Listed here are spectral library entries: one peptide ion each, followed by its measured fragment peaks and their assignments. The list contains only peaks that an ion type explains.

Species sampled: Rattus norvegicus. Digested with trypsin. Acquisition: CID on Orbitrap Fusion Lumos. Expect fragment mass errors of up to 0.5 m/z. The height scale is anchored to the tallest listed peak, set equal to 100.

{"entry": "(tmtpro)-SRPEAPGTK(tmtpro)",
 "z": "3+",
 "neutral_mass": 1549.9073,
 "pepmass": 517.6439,
 "mz_values": [387.86,511.69,706.43,462.76,423.29,451.32,609.46,777.44,707.35,845.48],
 "intensity_values": [100,73,68,62,54,54,35,31,20,20],
 "assignment": ["b4^2","precursor-18^3","y4","b6-18^2","b5^2","y1","y3","y5","y4 M+1","b5"]}
How sure: almost certain